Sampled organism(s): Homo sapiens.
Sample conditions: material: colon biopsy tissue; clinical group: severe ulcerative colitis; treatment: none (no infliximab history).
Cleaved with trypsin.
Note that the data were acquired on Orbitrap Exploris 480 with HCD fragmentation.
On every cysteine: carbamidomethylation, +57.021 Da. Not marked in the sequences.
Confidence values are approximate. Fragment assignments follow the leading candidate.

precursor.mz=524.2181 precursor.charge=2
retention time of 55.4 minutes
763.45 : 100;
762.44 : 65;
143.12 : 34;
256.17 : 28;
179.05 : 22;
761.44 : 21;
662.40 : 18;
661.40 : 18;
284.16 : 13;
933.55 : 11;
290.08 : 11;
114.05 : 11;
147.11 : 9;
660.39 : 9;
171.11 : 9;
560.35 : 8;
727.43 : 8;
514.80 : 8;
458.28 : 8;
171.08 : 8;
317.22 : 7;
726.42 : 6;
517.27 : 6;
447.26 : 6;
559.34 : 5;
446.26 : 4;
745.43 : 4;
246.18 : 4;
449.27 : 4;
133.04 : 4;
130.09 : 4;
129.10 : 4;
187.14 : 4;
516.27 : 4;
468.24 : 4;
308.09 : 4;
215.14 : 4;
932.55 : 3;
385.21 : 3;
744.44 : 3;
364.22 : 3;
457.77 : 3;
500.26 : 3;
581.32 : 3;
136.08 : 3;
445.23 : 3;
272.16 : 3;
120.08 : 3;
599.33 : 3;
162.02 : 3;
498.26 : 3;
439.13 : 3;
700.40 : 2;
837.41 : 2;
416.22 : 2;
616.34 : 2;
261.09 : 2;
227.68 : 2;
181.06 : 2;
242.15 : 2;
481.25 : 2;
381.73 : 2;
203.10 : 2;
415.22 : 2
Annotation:
y1 179.05
y2 308.09
y3 439.13
b2 171.11
b3 242.15
y2-H2O 290.08
a2 143.12
imm(F) 120.08
imm(C(cam)) 133.04
imm(Y) 136.08
Sequence: IGAFGYMEC
Match probability: 70%
Competing matches: anything else (confidence 30%)
Observed mass: 1046.422 Da